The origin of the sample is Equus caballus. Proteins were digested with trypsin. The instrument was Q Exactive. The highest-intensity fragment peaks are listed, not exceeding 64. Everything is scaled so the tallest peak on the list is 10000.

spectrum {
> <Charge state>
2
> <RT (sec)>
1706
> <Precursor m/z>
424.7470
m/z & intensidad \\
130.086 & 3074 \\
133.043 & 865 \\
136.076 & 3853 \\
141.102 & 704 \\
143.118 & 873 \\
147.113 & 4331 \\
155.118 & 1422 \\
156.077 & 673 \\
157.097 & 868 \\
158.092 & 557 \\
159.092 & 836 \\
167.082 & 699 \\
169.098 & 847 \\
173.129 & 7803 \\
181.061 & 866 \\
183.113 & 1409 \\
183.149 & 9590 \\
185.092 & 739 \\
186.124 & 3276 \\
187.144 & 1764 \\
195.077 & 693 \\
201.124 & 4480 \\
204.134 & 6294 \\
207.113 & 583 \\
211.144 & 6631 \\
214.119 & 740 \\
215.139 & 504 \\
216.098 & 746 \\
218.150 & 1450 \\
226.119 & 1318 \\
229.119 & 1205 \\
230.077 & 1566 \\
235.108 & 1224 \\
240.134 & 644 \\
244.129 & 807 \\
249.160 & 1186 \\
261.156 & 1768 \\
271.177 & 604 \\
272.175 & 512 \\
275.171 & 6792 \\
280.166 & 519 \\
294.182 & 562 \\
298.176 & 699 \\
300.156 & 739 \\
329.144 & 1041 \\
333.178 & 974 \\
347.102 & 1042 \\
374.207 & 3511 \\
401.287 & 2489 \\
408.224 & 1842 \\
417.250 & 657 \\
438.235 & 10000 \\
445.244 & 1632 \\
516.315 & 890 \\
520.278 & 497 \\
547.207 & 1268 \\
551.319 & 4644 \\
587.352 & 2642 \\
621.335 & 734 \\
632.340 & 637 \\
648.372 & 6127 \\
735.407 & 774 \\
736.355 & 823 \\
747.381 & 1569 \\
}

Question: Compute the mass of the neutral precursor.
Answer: 847.479 Da. Working: subtract the proton mass 1.00728 from the m/z, then multiply by 2.

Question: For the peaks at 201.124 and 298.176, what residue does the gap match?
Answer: Spacing 97.052 -> proline (P), residue mass 97.053.

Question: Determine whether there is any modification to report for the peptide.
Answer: Modifications to report: none.

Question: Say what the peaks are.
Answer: 147.113 (y1) | 204.134 (y2) | 275.171 (y3) | 438.235 (y4) | 551.319 (y5) | 648.372 (y6) | 735.407 (y7) | 201.124 (b2) | 298.176 (b3) | 130.086 (y1-NH3) | 186.124 (y2-H2O) | 183.113 (b2-H2O) | 280.166 (b3-H2O) | 173.129 (a2) | 157.097 (int. SP-CO) | 167.082 (int. SP-H2O) | 183.149 (int. PL-CO) | 185.092 (int. SP) | 207.113 (int. YA-CO) | 211.144 (int. PL) | 235.108 (int. YA) | 374.207 (int. PLY) | 445.244 (int. PLYA) | 136.076 (imm. Y)

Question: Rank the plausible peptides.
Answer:
- LSPLYAGK (0.99)

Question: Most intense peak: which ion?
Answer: m/z 438.235 is y4: the last 4 residues (YAGK), charge 1+.

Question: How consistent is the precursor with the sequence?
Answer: Calculated m/z 424.7475 implies an error of -1.1 ppm.

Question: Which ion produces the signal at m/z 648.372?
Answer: Peak m/z 648.372 -> y6: the last 6 residues (PLYAGK), charge 1+.